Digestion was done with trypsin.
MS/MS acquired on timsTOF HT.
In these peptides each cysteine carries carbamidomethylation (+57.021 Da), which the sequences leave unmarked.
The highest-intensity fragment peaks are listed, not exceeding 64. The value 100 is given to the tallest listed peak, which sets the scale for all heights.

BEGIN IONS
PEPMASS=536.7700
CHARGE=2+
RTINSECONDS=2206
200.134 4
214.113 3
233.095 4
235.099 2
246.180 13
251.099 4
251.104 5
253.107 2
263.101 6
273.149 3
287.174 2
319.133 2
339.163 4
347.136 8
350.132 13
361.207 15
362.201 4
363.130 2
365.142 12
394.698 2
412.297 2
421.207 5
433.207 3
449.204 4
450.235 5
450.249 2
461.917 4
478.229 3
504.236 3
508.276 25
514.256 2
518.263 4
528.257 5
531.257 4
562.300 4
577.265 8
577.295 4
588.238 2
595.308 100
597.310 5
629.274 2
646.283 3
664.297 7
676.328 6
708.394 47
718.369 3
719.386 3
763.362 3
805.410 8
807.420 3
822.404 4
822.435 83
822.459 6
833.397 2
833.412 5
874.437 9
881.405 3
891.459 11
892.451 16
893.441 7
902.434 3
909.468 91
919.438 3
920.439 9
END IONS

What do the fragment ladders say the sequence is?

The precursor at m/z 536.7700, charge 2+, has a neutral mass of 1071.525 Da.

y series, read from the C-terminus, starting from water plus a proton (19.018):
y2 246.180: +227.162 = a gap, perhaps K + V
y3 361.207: +115.027 = D
y4 508.276: +147.069 = F
y5 595.308: +87.032 = S
y6 708.394: +113.086 = L/I
y7 822.435: +114.041 = N
y8 909.468: +87.033 = S
Interval from the last y ion to the full peptide (MH+): 163.06 = Y

b ladder, starting at 1.007 for a proton, read from the N-terminus:
b2 251.104: +250.097 = a gap, perhaps S + Y
b3 365.142: +114.038 = N
b4 478.229: +113.087 = L/I

So far the sequence reads YSNLSFD(227.162 Da), with masses in place of the unread parts. L is written for L/I.

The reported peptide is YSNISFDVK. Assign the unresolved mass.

Gap 227.162 -> VK (227.163)
The peptide's calculated mass is 1071.524 Da.

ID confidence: 99%
Fragment annotation: 595.308 -> y5, 909.468 -> y8, 822.435 -> y7, 708.394 -> y6, 508.276 -> y4, 361.207 -> y3, 246.180 -> y2, 350.132 -> internal SFD, 365.142 -> b3, 891.459 -> y8-H2O, 805.410 -> y7-NH3, 347.136 -> b3-H2O, 263.101 -> internal FD, 528.257 -> prec-NH3 2+, 450.235 -> a4, 251.104 -> b2, 233.095 -> b2-H2O, 449.204 -> internal SFDV, 577.295 -> y5-H2O, 478.229 -> b4